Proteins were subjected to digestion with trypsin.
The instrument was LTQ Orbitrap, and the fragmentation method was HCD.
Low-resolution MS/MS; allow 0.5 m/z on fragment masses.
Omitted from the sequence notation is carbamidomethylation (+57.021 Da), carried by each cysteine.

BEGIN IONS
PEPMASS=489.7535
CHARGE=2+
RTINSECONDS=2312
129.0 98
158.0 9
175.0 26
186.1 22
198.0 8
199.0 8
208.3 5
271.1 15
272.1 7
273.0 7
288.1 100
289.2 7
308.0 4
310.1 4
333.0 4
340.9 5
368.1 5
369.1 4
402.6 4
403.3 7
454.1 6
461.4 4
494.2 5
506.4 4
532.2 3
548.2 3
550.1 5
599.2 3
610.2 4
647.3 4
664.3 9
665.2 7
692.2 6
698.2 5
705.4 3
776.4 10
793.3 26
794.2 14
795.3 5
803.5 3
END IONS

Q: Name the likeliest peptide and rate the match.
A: KGFEDNIR
Reliability: 98%

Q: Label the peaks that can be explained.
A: y1 175.0 | y2 288.1 | y6 793.3 | b2 186.1 | b3 333.0 | y2-NH3 271.1 | a2 or y1-NH3 158.0 | y6-NH3 or a7 776.4 | y6 13C 794.2

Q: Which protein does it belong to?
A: Crooked neck-like protein 1 (crnkl1, Q803R7), residues 67 to 74.

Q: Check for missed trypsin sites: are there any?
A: Missed cleavage count: 1; located after K1.

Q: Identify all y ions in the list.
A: y1, y2 and y6.